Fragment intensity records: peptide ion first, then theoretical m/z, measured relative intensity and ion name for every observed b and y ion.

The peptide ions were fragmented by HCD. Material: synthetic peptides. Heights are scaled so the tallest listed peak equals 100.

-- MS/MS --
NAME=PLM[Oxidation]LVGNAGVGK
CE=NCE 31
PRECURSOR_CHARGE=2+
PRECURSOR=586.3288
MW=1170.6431
Peak	m/z	rel. int. %	ion
1	147.113	38	y1+
2	204.134	49	y2+
3	211.144	63	b2+
4	303.203	10	y3+
5	358.180	88	b3+
6	360.224	16	y4+
7	431.261	11	y5+
8	471.264	44	b4+
9	481.260	21	y10++
10	537.802	19	y11++
11	545.304	12	y6+
12	570.332	20	b5+
13	602.326	100	y7+
14	627.353	5	b6+
15	701.394	76	y8+
16	741.396	11	b7+
17	812.433	4	b8+
18	814.478	78	y9+
19	869.455	9	b9+
20	961.514	68	y10+
21	968.523	5	b10+
22	1025.545	4	b11+
23	1074.598	13	y11+

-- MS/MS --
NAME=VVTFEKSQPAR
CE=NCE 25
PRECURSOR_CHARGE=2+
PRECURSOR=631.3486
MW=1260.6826
Peak	m/z	rel. int. %	ion
1	175.119	6	y1+
2	199.144	22	b2+
3	300.192	12	b3+
4	343.209	15	y3+
5	343.701	1	y6++
6	408.222	3	y7++
7	447.260	2	b4+
8	471.267	8	y4+
9	481.756	16	y8++
10	532.280	100	y9++
11	558.299	29	y5+
12	576.303	8	b5+
13	581.814	21	y10++
14	686.394	23	y6+
15	704.398	2	b6+
16	791.430	4	b7+
17	815.437	18	y7+
18	919.488	5	b8+
19	962.505	15	y8+
20	1063.553	33	y9+
21	1087.578	2	b10+

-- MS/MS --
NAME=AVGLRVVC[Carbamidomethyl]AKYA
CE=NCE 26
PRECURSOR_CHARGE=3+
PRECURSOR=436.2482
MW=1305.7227
Peak	m/z	rel. int. %	ion
1	171.113	14	b2+
2	253.118	13	y2+
3	381.213	3	y3+
4	452.250	2	y4+
5	483.763	2	y8++
6	540.305	3	y9++
7	568.816	100	y10++
8	596.388	2	b6+
9	612.281	3	y5+
10	618.350	8	y11++
11	855.487	2	b8+

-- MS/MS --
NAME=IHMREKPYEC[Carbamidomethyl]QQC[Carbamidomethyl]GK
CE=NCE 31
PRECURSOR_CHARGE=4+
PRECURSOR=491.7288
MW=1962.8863
Peak	m/z	rel. int. %	ion
1	147.113	19	y1+
2	182.586	2	y3++
3	204.134	37	y2+
4	251.150	46	b2+
5	269.650	2	b4++
6	310.645	1	y5++
7	352.520	1	b8+++
8	364.165	74	y3+
9	382.191	4	b3+
10	390.660	7	y6++
11	395.534	8	b9+++
12	398.218	6	b6++
13	446.745	3	b7++
14	448.878	16	b10+++
15	491.564	36	b11+++
16	492.223	100	y4+
17	528.276	12	b8++
18	534.250	8	b12+++
19	571.922	31	y13+++
20	585.239	10	y9++
21	592.798	32	b9++
22	606.601	26	b14+++
23	617.608	91	y14+++
24	620.282	24	y5+
25	649.287	5	y10++
26	667.334	3	b5+
27	672.813	22	b10++
28	736.842	14	b11++
29	780.313	19	y6+
30	791.859	2	y12++
31	795.429	8	b6+
32	800.872	3	b12++
33	857.379	1	y13++
34	909.355	5	y7+

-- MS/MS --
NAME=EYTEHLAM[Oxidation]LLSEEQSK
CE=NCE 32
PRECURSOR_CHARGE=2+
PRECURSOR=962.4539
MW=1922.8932
Peak	m/z	rel. int. %	ion
1	147.113	32	y1+
2	234.145	65	y2+
3	293.113	17	b2+
4	362.203	32	y3+
5	394.161	12	b3+
6	491.246	57	y4+
7	496.213	16	b8++
8	620.289	26	y5+
9	660.262	86	b5+
10	701.356	52	y12++
11	707.321	98	y6+
12	773.346	100	b6+
13	816.401	33	y14++
14	820.405	49	y7+
15	844.384	70	b7+
16	897.933	14	y15++
17	933.489	46	y8+
18	991.419	41	b8+
19	1080.524	25	y9+
20	1104.503	40	b9+
21	1151.561	79	y10+
22	1217.587	34	b10+
23	1264.645	37	y11+
24	1401.704	15	y12+
25	1562.704	17	b13+

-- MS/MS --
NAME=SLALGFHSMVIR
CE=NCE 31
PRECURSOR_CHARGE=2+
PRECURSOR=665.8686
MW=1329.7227
Peak	m/z	rel. int. %	ion
1	175.119	18	y1+
2	201.123	56	b2+
3	272.160	72	b3+
4	288.203	6	y2+
5	371.705	18	y6++
6	385.245	3	b4+
7	387.271	5	y3+
8	442.266	4	b5+
9	445.239	8	y7++
10	473.750	31	y8++
11	518.312	9	y4+
12	530.292	42	y9++
13	565.811	55	y10++
14	589.334	2	b6+
15	605.344	40	y5+
16	622.353	7	y11++
17	726.393	4	b7+
18	742.403	49	y6+
19	813.425	2	b8+
20	889.471	22	y7+
21	944.466	2	b9+
22	946.493	100	y8+
23	1043.534	3	b10+
24	1059.577	29	y9+
25	1130.614	31	y10+
26	1156.618	2	b11+

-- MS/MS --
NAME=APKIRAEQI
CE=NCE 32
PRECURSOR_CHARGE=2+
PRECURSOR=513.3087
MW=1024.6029
Peak	m/z	rel. int. %	ion
1	132.102	6	y1+
2	169.097	15	b2+
3	260.160	4	y2+
4	297.192	5	b3+
5	383.732	5	b7++
6	410.276	5	b4+
7	429.264	21	y7++
8	447.761	25	b8++
9	477.790	100	y8++
10	566.377	4	b5+
11	616.341	19	y5+
12	637.414	2	b6+
13	729.425	46	y6+
14	766.457	13	b7+
15	857.520	57	y7+
16	894.516	9	b8+
17	954.573	11	y8+

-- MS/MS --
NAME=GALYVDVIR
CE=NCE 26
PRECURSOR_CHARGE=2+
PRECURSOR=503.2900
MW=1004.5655
Peak	m/z	rel. int. %	ion
1	129.066	5	b2+
2	175.119	5	y1+
3	242.150	42	b3+
4	288.203	4	y2+
5	382.719	6	y6++
6	387.271	9	y3+
7	405.213	9	b4+
8	439.261	11	y7++
9	502.298	46	y4+
10	504.282	3	b5+
11	601.367	100	y5+
12	764.430	99	y6+
13	877.514	14	y7+

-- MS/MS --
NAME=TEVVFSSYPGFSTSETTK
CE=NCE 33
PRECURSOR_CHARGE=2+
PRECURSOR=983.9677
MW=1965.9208
Peak	m/z	rel. int. %	ion
1	147.113	2	y1+
2	231.098	75	b2+
3	248.160	2	y2+
4	330.166	70	b3+
5	349.208	5	y3+
6	429.234	16	b4+
7	478.251	5	y4+
8	527.756	3	y10++
9	565.283	11	y5+
10	576.303	4	b5+
11	666.330	9	y6+
12	753.362	14	y7+
13	900.431	5	y8+
14	957.452	7	y9+
15	1010.483	2	b9+
16	1054.505	100	y10+
17	1217.568	14	y11+
18	1304.600	11	y12+
19	1391.633	18	y13+
20	1538.701	11	y14+
21	1637.769	2	y15+

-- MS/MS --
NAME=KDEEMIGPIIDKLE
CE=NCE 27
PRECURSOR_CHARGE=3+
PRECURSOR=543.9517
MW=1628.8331
Peak	m/z	rel. int. %	ion
1	148.060	15	y1+
2	244.129	8	b2+
3	261.145	4	y2+
4	309.179	8	y5++
5	365.721	1	y6++
6	373.172	2	b3+
7	373.673	5	b6++
8	389.239	7	y3+
9	402.184	9	b7++
10	414.247	100	y7++
11	442.758	39	y8++
12	450.710	8	b8++
13	499.300	3	y9++
14	502.214	9	b4+
15	504.266	33	y4+
16	507.252	2	b9++
17	617.350	77	y5+
18	633.255	51	b5+
19	685.355	3	b12++
20	730.435	26	y6+
21	741.897	5	b13++
22	746.339	41	b6+
23	803.360	70	b7+
24	827.487	19	y7+
25	884.509	17	y8+
26	900.413	1	b8+
27	1013.497	11	b9+

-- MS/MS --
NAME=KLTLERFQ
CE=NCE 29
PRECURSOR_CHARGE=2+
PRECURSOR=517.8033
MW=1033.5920
Peak	m/z	rel. int. %	ion
1	147.076	5	y1+
2	242.186	16	b2+
3	294.145	2	y2+
4	343.234	3	b3+
5	371.235	1	b6++
6	444.769	3	b7++
7	450.246	5	y3+
8	456.318	2	b4+
9	579.289	14	y4+
10	692.373	18	y5+
11	741.462	1	b6+
12	793.420	100	y6+
13	906.504	47	y7+

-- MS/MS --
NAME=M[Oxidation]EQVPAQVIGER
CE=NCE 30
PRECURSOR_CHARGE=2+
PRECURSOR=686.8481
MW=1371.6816
Peak	m/z	rel. int. %	ion
1	175.119	2	y1+
2	277.085	10	b2+
3	361.183	4	y3+
4	405.144	34	b3+
5	435.246	4	y8++
6	474.267	3	y4+
7	504.212	12	b4+
8	573.336	2	y5+
9	701.394	1	y6+
10	772.431	2	y7+
11	869.484	100	y8+
12	968.552	14	y9+
13	1096.611	7	y10+
14	1225.654	1	y11+

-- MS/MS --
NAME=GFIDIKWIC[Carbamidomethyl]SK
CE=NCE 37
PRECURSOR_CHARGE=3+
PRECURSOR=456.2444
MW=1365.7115
Peak	m/z	rel. int. %	ion
1	147.113	14	y1+
2	205.097	21	b2+
3	234.145	26	y2+
4	318.181	1	b3+
5	394.175	100	y3+
6	411.221	28	y6++
7	433.208	2	b4+
8	467.763	9	y7++
9	507.260	50	y4+
10	525.276	12	y8++
11	581.818	3	y9++
12	693.339	88	y5+
13	821.434	33	y6+
14	934.518	6	y7+
15	1049.545	6	y8+

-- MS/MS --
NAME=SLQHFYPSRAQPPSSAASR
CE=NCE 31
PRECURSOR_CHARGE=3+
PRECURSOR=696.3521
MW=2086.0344
Peak	m/z	rel. int. %	ion
1	175.119	7	y1+
2	201.123	10	b2+
3	329.182	5	b3+
4	386.701	14	y8++
5	466.241	16	b4+
6	558.783	2	b9++
7	578.289	2	y6+
8	607.815	2	y12++
9	613.309	16	b5+
10	656.342	60	y13++
11	658.331	16	b11++
12	675.342	12	y7+
13	737.873	78	y14++
14	772.395	26	y8+
15	776.373	10	b6+
16	811.408	100	y15++
17	879.937	64	y16++
18	943.966	9	y17++
19	971.490	3	y10+
20	1315.654	3	b11+